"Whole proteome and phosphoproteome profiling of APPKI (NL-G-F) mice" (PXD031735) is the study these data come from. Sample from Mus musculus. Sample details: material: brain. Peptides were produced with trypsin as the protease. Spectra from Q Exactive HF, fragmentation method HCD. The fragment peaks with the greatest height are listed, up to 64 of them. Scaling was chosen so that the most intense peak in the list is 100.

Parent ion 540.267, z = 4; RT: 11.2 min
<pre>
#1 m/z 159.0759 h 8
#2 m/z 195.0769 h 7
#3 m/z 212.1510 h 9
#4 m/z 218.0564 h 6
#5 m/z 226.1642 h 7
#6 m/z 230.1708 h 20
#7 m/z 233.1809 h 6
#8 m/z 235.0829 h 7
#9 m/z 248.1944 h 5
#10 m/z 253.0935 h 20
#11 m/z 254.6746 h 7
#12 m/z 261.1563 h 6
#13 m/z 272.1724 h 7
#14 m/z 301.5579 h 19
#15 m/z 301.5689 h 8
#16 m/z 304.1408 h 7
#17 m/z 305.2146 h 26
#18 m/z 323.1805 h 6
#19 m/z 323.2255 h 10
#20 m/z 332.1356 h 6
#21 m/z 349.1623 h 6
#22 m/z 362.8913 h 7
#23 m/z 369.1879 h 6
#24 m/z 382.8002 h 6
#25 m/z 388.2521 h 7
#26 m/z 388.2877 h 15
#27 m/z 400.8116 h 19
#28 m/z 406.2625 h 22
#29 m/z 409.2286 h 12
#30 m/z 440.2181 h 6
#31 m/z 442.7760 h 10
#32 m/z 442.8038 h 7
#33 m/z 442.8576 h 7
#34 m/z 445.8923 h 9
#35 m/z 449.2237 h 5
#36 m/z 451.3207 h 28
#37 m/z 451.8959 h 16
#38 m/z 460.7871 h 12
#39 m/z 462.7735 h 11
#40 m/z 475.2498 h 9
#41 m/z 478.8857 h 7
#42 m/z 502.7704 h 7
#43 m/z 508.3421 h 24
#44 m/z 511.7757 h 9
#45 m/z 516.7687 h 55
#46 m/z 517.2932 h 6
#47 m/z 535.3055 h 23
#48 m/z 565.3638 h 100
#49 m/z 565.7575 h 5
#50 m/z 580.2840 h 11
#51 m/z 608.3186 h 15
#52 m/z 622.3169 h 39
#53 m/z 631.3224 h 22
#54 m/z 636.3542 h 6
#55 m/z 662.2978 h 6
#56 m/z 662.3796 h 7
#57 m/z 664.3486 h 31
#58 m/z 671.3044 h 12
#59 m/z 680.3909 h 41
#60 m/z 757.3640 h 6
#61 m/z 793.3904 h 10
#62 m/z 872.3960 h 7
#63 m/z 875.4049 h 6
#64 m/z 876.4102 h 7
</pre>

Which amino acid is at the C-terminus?
That is lysine (K).

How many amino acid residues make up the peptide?
It contains 13 residues.

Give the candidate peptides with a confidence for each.
(+304.21)-TEEERT(+79.97)PNHDGGK(+304.21)
Confidence in the match: very strong

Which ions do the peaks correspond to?
226.16 y1++
253.09 internal HD
254.67 y2++
305.21 intact tag
349.16 internal PNH
406.26 b1
409.23 y5++
451.32 y1
475.25 b5++
508.34 y2
516.77 b6-H3PO4++
517.29 b2-H2O
535.31 b2
565.36 y3
565.76 b6++
622.32 b8-H3PO4++
636.35 a3
662.30 b8-H2O++
662.38 y4-H2O
664.35 b3
671.30 b8++
680.39 y4
793.39 b4

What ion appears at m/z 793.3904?
At m/z 793.3904: b4, corresponding to the first 4 residues (TEEE), charge 1+.

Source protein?
Neural cell adhesion molecule 1 (Ncam1, P13595), residues 783 to 795.

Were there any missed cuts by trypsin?
1 skipped, after R5.

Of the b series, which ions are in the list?
b1, b2, b3, b4, b5, b6 and b8.